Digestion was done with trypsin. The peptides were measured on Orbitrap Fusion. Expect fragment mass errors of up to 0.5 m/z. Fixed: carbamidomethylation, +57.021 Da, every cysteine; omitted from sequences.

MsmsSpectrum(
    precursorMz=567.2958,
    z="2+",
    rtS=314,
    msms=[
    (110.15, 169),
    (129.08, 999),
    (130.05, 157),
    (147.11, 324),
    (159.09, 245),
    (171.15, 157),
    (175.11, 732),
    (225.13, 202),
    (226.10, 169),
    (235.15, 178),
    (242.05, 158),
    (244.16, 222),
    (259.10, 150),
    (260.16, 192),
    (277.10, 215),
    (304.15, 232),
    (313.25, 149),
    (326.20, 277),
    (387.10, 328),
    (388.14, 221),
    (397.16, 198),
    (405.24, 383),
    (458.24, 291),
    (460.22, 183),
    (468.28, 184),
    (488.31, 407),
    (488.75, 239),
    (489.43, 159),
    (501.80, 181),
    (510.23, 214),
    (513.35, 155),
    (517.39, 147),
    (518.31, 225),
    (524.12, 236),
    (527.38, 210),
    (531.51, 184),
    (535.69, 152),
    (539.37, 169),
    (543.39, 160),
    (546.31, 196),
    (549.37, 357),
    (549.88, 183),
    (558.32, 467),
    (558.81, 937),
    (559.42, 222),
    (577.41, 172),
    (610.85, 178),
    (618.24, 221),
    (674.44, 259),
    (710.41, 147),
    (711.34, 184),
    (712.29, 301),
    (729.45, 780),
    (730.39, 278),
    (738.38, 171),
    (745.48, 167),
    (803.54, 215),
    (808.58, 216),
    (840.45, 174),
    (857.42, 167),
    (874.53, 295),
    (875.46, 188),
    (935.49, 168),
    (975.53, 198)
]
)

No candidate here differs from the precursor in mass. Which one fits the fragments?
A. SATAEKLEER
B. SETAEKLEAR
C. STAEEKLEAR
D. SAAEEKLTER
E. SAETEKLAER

A, i.e. SATAEKLEER. b and y ions with a match: 12 for A, 5 for B, 7 for C, 10 for D and 8 for E.

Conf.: 99%
Assigned peaks: [(175.11, "y1+"), (558.32, "precursor-H2O++"), (488.31, "y8++"), (874.53, "y7+"), (674.44, "y5+"), (159.09, "b2+"), (304.15, "y2+"), (803.54, "y6+"), (975.53, "y8+"), (546.31, "y4+"), (260.16, "b3+"), (875.46, "y7+ isotope"), (460.22, "b5+"), (857.42, "y7-NH3+"), (242.05, "b3-H2O+"), (313.25, "b4-H2O+")]